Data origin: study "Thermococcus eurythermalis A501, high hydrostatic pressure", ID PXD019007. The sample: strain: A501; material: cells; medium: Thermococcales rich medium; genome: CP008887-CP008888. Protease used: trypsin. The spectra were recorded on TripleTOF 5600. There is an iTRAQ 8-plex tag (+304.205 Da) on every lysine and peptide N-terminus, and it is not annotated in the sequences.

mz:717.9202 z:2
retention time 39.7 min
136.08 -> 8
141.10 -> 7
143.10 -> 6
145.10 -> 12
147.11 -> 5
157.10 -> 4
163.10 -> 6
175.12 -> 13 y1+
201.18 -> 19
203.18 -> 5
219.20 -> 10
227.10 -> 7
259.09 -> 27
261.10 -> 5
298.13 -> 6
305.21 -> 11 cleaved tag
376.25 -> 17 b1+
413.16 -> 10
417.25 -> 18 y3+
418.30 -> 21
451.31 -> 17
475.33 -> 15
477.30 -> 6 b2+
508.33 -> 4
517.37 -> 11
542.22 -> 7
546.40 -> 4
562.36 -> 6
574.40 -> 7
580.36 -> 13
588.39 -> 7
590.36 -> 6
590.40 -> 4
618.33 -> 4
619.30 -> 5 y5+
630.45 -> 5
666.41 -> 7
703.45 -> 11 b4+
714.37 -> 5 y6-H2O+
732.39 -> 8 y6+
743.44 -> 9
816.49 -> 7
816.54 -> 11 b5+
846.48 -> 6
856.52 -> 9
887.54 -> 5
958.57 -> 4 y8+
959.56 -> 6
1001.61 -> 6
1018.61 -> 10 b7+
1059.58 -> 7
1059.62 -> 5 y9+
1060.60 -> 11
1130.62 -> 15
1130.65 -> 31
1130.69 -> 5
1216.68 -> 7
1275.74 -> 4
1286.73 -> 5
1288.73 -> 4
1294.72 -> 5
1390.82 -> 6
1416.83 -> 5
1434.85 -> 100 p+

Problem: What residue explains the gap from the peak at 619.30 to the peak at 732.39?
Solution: The spacing comes out at 113.09. That corresponds to leucine or isoleucine (L/I), residue mass 113.08.

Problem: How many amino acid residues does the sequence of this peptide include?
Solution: Residue count: 10.

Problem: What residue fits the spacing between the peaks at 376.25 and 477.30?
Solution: The step is 101.05; threonine (T) has residue mass 101.05 and matches it.

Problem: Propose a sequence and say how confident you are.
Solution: ATLILSDLER
Assignment confidence: 99%
Runners-up: -

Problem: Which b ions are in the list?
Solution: b1, b2, b4, b5 and b7.

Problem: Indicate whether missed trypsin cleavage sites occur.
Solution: No missed cleavages.

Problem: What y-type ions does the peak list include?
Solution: y1, y3, y5, y6, y8 and y9.

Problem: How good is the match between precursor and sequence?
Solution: By calculation the m/z is 717.9271, which means an error of -9.6 ppm.